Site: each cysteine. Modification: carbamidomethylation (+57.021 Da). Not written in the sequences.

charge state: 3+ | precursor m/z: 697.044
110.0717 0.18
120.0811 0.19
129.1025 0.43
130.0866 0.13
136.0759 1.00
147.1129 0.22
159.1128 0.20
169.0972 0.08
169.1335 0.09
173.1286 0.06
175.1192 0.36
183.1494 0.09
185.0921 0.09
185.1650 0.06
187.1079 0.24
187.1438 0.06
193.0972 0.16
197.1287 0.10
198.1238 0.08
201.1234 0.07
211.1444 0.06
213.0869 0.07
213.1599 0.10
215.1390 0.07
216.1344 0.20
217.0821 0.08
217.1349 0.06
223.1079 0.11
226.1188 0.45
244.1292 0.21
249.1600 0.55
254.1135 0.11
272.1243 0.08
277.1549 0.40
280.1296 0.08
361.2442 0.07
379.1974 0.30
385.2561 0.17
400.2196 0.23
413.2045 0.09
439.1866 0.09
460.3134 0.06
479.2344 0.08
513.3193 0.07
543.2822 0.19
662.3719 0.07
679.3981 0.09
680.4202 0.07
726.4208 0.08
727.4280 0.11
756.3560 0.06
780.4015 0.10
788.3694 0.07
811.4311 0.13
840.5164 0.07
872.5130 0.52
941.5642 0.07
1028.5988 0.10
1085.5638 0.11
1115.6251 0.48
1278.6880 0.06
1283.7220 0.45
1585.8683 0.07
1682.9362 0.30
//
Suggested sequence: VSGYPSSKPQSVPLSDVTLK
Certainty: confident, 99%
PTMs: none
Chemical formula: C93H153N23O31
Monoisotopic mass: 2088.1103 Da
Bond coverage: 10 of 19
Matched peaks: 129.1025 y1-18; 130.0866 y1-17; 136.0759 Imm-Y; 147.1129 y1; 159.1128 a2; 169.0972 b2-18; 187.1079 b2; 216.1344 a3; 226.1188 b3-18; 244.1292 b3; 254.1135 internal PSS-18; 272.1243 internal PSS; 361.2442 y3; 400.2196 internal PSSK; 413.2045 internal PLSD; 460.3134 y4; 662.3719 y6; 872.5130 y8; 1283.7220 y12; 1585.8683 y15; 1682.9362 y16

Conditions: The study's record names Spodoptera frugiperda and Trichoplusia ni. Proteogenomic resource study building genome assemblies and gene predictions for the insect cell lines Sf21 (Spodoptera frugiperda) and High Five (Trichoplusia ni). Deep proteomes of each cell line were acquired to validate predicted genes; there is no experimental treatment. Conditions of this sample: strain: Sf21; material: cells; extract: tryptic peptides, high pH reversed-phase prefractionated; method: MaxQuant Andromeda peak list, HCD FTMS. Proteins were cut into peptides with trypsin. The software merged each recognised isotope cluster into one peak at charge 1.